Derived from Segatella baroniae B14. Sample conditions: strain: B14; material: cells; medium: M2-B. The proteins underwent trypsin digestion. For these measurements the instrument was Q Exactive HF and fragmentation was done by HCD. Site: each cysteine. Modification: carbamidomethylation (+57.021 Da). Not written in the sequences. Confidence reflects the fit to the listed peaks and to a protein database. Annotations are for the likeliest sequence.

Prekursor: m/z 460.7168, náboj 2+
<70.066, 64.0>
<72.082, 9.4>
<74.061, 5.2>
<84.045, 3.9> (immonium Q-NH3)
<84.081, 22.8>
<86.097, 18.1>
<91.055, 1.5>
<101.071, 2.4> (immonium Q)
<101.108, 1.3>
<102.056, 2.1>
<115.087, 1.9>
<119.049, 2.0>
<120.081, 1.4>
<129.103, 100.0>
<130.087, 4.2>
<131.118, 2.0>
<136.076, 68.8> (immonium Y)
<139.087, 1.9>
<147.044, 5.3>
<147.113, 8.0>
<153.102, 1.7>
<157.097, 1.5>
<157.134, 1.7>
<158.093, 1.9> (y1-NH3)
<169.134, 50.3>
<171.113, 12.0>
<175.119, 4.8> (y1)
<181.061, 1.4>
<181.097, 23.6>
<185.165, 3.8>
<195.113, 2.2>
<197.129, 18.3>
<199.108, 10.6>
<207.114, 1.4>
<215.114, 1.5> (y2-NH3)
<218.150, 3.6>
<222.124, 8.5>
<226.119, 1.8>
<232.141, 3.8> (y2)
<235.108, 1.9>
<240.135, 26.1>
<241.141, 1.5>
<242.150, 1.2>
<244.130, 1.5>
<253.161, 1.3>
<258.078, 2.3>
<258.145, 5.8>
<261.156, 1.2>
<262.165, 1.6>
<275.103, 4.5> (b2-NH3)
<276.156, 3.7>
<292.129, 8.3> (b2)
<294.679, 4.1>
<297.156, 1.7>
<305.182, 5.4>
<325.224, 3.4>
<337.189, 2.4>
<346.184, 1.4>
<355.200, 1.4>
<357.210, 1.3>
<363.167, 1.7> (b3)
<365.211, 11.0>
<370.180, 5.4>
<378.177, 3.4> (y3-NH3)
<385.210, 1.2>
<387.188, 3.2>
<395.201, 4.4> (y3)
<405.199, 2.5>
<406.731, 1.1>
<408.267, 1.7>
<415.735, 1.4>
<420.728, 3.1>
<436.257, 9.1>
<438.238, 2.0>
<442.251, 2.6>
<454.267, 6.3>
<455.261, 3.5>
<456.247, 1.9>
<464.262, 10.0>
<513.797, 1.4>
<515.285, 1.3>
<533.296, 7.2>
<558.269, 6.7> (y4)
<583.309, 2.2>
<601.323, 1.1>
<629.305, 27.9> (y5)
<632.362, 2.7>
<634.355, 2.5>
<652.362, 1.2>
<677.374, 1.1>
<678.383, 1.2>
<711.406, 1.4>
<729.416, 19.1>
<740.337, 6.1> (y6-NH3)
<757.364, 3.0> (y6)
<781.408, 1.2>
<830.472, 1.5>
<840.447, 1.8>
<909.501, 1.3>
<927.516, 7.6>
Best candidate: YQAYYGR, probability 99%
Precursor mass error: +0.3 ppm | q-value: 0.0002 | Protein's organism: Segatella baroniae